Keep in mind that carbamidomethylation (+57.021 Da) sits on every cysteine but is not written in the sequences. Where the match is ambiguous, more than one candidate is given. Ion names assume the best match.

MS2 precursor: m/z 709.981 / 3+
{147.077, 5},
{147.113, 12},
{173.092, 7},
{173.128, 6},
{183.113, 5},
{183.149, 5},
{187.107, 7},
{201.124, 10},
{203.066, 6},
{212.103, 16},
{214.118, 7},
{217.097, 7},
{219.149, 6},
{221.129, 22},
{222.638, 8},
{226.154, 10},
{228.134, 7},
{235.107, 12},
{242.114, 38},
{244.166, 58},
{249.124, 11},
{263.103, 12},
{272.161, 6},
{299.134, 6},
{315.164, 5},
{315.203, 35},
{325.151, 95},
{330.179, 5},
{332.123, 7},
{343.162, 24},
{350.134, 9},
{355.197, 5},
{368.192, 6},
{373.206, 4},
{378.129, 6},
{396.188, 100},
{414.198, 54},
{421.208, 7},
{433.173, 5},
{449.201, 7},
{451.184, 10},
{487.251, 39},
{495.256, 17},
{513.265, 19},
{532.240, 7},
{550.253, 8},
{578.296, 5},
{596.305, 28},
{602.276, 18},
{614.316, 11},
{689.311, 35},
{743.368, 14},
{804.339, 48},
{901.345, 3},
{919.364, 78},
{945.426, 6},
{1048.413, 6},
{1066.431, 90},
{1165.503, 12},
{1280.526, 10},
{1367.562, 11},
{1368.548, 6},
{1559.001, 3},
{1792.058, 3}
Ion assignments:
y_1+	147.11
y_2+	244.17
y_3+	315.20
y_5+	487.25
y_6+	602.28
y_7+	689.31
y_8+	804.34
y_9+	919.36
y_10+	1066.43
y_11+	1165.50
y_12+	1280.53
y_13+	1367.56
b_2+	242.11
b_3+	343.16
b_4+	414.20
b_5+	513.27
b_6+	614.32
y_2-H2O+	226.15
y_9-H2O+	901.35
y_9-H2O++	451.18
y_10-H2O+	1048.41
b_3-H2O+	325.15
b_4-H2O+	396.19
b_5-H2O+	495.26
b_6-H2O+	596.31
b_7-H2O+	743.37
b_9-H2O+	945.43
a_2+	214.12
a_3+	315.16
internal TA	173.09
internal VT-CO	173.13
internal VT-H2O	183.11
internal VT	201.12
internal SD	203.07
internal FS-H2O	217.10
internal TF-CO	221.13
internal FS	235.11
internal TF	249.12
internal FD	263.10
internal TAV	272.16
internal FSD-H2O	332.12
internal FSD	350.13
internal TAVT	373.21
internal FDD	378.13
internal FSDV	449.20
Plausible peptides:
1. (ac)-AQTAVTFSDVFDDSDGDAPK [99%]
Modified residues: acetylation on the N-terminus
Calculated monoisotopic mass: 2126.9280 Da
Observed mass: 2126.921 Da
Order not fixed by the main ion series: A1-Q2, G16-D17

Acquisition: The sample derives from Verticillium dahliae JR2. Experimental condition: strain: JR2; material: mycelium; medium: simulated xylem medium; time: 2 days; extract: GFP pull-down eluate. Digest: trypsin. Acquisition instrument: Q Exactive HF. Fragment m/z values are singly charged equivalents where a charge could be assigned, and as recorded otherwise.